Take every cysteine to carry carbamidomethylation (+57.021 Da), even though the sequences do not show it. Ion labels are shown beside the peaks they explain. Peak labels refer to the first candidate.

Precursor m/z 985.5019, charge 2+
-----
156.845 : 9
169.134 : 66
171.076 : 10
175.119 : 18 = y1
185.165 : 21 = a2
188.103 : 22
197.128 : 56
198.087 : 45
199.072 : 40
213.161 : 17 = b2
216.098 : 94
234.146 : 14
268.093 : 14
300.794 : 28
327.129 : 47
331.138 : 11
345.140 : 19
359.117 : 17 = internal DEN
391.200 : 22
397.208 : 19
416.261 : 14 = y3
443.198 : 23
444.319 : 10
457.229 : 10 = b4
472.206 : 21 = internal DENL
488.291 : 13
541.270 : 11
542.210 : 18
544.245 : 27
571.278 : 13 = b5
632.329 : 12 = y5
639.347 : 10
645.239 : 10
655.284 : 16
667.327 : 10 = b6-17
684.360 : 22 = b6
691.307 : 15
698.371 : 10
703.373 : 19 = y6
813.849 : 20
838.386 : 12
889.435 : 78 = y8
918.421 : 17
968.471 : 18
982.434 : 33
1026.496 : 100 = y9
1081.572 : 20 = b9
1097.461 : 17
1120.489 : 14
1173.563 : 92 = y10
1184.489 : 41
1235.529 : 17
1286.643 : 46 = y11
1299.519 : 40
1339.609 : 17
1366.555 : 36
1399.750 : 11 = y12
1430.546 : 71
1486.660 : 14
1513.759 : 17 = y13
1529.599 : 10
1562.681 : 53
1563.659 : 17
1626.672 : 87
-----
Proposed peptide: LVDENLLFHGEASEQLR
How sure: 0.99
Other candidates: none
Theoretical neutral mass: 1968.9905 Da | Share of listed intensity explained: 32% | Source protein: Hexokinase-4 (Gck, P17712) | Measured neutral mass: 1968.989 Da
Likely interfering peptide: NTEPVMDSDGSFFM[Oxidation]YSK/2 at m/z 985.91, with 216.098: b2 | 234.146: y2 | 345.140: b3 | 397.208: y3 | 544.245: y4 | 691.307: y5 | 838.386: y6 | 982.434: y8 | 1097.461: y9 | 1184.489: y10 | 1299.519: y11 | 1626.672: y14

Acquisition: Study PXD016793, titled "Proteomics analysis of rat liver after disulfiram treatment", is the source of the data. Species sampled: Rattus norvegicus. The sample: strain: Sprague-Dawley; material: liver; treatment: none (standard diet alone); dose: 0 mg/kg body weight; medium: standard diet; time: 12 weeks. Proteins were proteolysed with trypsin. MS2 spectra: HCD, acquired on Q Exactive.